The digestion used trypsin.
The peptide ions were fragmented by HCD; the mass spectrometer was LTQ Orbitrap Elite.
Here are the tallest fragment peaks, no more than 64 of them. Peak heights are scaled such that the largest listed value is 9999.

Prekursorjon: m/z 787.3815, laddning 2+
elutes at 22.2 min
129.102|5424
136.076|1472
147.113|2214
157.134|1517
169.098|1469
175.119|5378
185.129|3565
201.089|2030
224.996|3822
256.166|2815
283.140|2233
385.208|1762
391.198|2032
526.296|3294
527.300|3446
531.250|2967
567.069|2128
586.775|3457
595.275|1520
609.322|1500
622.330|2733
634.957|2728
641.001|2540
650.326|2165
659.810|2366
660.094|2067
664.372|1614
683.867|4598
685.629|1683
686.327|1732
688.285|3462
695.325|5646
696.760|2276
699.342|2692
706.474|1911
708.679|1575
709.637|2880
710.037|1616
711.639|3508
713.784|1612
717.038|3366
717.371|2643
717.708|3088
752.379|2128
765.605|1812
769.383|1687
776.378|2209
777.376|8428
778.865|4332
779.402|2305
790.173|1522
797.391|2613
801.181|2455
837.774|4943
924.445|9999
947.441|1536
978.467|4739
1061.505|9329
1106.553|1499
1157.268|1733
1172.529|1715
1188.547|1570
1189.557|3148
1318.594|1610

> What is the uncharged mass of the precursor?
1572.748 Da. Working: subtract the proton mass 1.00728 from the m/z, then multiply by 2.

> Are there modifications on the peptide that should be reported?
No, there is none to report.

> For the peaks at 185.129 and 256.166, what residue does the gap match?
The two peaks differ by 71.037; this matches alanine (A), residue mass 71.037.

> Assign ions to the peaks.
- y1 +R, 175.12
- y3 +SE, 391.20
- y7, 777.38
- y8 +F, 924.45
- y9 +H, 1061.51
- y9^2, 531.25
- y10 +Q, 1189.56
- y11 +E, 1318.59
- y11^2, 659.81
- y12^2 +A, 695.33
- b2 +AL, 185.13
- b3 +A, 256.17
- b4 +E, 385.21
- b6 +QH, 650.33
- b7 +F, 797.39
- y10-17, 1172.53
- y10-17^2, 586.78
- y12-18^2, 686.33
- a2, 157.13
- a6, 622.33
- p-17^2, 778.87
- int AE, 201.09

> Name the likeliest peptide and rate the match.
1) ALAEQHFGETVSER (secure)

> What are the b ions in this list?
b2, b3, b4, b6 and b7.

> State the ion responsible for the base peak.
Peak m/z 924.445 -> y8: the last 8 residues (FGETVSER), charge 1+.